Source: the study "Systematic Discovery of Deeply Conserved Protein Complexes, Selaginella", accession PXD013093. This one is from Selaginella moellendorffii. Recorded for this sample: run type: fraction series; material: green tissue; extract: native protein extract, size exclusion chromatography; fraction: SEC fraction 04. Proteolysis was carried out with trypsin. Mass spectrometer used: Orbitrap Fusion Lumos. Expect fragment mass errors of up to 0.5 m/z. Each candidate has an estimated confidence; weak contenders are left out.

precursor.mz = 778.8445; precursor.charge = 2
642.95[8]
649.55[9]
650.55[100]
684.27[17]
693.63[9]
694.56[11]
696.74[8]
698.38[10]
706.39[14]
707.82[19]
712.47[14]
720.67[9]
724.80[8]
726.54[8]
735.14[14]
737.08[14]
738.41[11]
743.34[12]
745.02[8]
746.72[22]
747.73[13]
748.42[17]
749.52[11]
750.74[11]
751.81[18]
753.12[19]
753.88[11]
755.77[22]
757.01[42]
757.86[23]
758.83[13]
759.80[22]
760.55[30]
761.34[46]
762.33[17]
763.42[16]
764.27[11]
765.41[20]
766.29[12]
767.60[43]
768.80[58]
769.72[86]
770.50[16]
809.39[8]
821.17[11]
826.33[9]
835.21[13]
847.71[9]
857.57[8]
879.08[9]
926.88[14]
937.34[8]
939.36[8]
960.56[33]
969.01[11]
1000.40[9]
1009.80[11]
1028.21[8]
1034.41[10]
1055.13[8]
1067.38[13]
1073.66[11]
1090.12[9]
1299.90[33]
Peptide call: EQPEIEM[+15.9949]SSEFSK, 0.90
Calculated mass: 1555.6712 Da; Error: +2.1 ppm; Bond coverage: 5 of 12; Neutral mass: 1555.674 Da
What each peak is:
y11^2	650.55
prec-18^2	769.72
y8	960.56
y11	1299.90
y6	684.27
y9	1073.66
b6	726.54